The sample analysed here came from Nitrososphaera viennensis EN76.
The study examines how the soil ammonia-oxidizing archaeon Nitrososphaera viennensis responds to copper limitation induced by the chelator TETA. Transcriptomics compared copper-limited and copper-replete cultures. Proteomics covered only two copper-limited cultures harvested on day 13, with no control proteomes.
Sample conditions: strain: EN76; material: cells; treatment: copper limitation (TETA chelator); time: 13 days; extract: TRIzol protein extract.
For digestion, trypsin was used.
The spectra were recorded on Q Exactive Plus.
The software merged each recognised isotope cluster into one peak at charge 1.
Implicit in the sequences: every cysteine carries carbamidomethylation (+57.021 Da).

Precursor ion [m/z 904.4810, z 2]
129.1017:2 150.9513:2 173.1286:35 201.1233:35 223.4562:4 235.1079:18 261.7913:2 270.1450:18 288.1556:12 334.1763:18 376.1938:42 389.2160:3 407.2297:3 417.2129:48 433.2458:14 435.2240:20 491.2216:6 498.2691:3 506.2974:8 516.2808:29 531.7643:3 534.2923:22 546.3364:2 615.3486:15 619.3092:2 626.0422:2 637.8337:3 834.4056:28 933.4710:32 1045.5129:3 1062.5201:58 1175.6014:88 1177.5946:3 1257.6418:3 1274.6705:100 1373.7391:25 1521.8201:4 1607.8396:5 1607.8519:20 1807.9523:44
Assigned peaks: 376.1938 y(4); 491.2216 y(5) +D; 834.4056 y(8) +NTK; 933.4710 y(9) +V; 1062.5201 y(10) +E; 531.7643 y(10)^2; 1175.6014 y(11) +I; 1274.6705 y(12) +V; 637.8337 y(12)^2; 1373.7391 y(13) +V; 1607.8396 y(15) +SF; 201.1233 b(2) +TV; 288.1556 b(3) +S; 435.2240 b(4) +F; 534.2923 b(5) +V; 1257.6418 y(12)-NH3; 270.1450 b(3)-H2O; 417.2129 b(4)-H2O; 516.2808 b(5)-H2O; 615.3486 b(6)-H2O; 173.1286 a(2); 407.2297 a(4); 506.2974 a(5); 1807.9523 parent; 235.1079 internal SF; 334.1763 internal VSF; 433.2458 internal VSFV
Putative peptide: TVSFVVIEVNTKDGGRS (0.99)
PTMs: none
Formula: C78H130N22O27
Share of listed intensity explained: 93%
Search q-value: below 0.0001
Source protein: Small ribosomal subunit protein uS17 (rps17p, A0A060HH64)
Neutral mass: 1806.947 Da
Stretches of unproven order: T1-V2, N10-K12, G14-S17